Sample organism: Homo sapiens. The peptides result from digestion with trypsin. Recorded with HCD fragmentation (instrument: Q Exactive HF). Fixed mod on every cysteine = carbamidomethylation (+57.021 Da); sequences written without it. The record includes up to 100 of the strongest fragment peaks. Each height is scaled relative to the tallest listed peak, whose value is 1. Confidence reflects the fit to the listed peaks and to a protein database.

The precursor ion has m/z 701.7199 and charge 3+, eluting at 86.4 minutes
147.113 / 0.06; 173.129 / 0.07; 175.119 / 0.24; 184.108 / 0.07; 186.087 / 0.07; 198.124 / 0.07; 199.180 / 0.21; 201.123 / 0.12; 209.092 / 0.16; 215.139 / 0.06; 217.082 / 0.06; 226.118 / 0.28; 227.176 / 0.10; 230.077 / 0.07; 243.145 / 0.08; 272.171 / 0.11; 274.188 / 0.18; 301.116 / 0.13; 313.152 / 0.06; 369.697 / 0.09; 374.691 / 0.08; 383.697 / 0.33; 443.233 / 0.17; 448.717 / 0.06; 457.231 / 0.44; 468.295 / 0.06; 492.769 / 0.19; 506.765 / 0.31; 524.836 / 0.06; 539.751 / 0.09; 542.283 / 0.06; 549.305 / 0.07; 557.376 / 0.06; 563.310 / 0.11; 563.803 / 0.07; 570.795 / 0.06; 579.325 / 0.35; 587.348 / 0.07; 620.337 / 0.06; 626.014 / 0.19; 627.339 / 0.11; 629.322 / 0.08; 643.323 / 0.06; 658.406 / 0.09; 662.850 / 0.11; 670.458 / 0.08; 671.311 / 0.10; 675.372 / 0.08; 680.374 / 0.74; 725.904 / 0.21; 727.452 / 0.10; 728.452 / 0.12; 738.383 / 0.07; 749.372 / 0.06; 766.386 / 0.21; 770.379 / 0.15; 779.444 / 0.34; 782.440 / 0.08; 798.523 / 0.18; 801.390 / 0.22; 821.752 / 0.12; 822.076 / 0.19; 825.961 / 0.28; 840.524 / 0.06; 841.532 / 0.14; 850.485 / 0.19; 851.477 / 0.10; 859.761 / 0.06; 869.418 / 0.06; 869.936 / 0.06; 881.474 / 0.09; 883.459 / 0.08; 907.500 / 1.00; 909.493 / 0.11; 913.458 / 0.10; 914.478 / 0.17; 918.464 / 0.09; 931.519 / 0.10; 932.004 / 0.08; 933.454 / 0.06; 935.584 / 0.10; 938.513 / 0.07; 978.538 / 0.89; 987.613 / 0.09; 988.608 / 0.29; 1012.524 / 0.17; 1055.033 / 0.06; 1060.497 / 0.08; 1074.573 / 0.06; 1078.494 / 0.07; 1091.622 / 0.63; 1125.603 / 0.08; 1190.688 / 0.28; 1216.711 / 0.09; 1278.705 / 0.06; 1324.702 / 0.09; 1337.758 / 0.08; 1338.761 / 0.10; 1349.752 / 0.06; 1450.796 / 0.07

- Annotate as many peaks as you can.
  175.119 y1 +R, 579.325 y5, 680.374 y6 +T, 779.444 y7 +V, 850.485 y8 +A, 907.500 y9 +G, 978.538 y10 +A, 1091.622 y11 +I, 1190.688 y12 +V, 1337.758 y13 +F, 243.145 b2 +NK, 629.322 b6, 766.386 b7 +H, 383.697 b7 2+, 913.458 b8 +F, 457.231 b8 2+, 1012.524 b9 +V, 506.765 b9 2+, 1125.603 b10 +I, 563.310 b10 2+, 627.339 b12 2+ +AG, 1324.702 b13 +A, 662.850 b13 2+, 226.118 b2-NH3, 374.691 b7-H2O 2+, 448.717 b8-NH3 2+, 173.129 internal LS-CO, 201.123 internal LS, 1338.761 y13 iso1

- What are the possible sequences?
  1. NKDALSHFVIAGAVTGSLFR (0.99)

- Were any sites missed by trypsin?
  After K2; 1 in total.